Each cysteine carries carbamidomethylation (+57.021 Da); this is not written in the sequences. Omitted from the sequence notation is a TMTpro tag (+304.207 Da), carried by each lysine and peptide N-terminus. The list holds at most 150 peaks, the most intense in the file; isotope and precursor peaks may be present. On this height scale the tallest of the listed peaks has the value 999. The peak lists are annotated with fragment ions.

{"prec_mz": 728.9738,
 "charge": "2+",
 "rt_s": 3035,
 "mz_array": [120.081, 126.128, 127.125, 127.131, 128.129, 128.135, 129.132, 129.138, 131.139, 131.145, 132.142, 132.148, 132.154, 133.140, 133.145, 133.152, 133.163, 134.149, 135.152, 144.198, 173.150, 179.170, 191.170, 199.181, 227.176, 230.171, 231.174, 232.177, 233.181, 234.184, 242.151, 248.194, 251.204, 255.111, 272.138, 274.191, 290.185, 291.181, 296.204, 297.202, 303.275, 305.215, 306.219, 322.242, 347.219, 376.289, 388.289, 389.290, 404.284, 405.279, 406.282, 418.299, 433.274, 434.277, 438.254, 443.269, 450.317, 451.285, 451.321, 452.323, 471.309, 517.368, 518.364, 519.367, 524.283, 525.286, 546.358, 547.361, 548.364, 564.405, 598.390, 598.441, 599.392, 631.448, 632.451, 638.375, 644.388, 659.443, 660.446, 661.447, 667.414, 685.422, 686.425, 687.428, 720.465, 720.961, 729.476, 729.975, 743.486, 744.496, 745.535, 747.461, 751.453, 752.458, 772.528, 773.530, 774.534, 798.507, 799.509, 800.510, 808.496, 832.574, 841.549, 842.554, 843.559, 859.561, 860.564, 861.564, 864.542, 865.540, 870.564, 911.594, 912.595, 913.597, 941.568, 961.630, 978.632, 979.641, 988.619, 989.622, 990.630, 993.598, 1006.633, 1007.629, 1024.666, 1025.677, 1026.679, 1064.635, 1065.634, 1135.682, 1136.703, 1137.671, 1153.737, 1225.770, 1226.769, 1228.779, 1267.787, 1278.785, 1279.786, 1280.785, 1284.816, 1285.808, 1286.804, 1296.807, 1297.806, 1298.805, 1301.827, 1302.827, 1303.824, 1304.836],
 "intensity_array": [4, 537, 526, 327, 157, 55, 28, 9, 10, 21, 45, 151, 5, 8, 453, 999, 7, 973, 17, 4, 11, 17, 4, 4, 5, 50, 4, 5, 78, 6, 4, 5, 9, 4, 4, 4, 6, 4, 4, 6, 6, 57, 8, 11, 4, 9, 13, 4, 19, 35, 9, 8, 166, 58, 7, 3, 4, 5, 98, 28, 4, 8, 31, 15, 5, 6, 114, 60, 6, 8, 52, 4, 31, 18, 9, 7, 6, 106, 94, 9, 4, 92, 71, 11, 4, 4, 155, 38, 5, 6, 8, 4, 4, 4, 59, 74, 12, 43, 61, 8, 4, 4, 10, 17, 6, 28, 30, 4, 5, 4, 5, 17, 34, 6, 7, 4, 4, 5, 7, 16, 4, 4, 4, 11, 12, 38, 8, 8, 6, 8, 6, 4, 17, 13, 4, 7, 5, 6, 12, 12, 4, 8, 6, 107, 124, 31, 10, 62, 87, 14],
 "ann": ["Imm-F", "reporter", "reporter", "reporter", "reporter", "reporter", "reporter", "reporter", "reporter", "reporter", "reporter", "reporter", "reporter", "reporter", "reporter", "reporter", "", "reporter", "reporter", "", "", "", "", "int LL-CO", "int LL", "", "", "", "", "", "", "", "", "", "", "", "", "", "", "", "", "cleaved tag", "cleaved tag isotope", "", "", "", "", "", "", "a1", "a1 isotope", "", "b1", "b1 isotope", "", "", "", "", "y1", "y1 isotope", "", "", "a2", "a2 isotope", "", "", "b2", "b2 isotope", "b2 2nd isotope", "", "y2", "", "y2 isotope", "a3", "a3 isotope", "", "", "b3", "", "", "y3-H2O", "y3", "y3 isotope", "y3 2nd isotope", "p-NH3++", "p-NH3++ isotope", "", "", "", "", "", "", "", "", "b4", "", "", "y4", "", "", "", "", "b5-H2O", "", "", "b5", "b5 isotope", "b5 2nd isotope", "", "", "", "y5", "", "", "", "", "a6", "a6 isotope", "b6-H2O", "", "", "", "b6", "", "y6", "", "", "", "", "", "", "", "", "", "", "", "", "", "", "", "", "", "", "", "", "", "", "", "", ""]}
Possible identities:
1) QLLLSFK (65%)
2) QILLSFK (35%)
The I/L forms fit the peaks equally well.
Measured neutral mass: 1455.933 Da

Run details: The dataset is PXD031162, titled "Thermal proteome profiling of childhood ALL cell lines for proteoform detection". The sample comes from Homo sapiens. Thermal proteome profiling of 20 childhood B cell precursor acute lymphoblastic leukemia cell lines was used to detect functional proteoform groups from peptide melting curves and to link proteoform thermal stability to drug sensitivity. Each TMTpro 16-plex set combines eight heating temperatures (41–63 °C) of two cell lines and was deeply fractionated by HiRIEF before LC-MS/MS. Experimental condition: material: cells; health: childhood B cell precursor acute lymphoblastic leukemia; extract: soluble protein after heat treatment; fraction: 56. Protease for the digest: trypsin. Fragmentation by HCD; spectra measured on Q Exactive HF.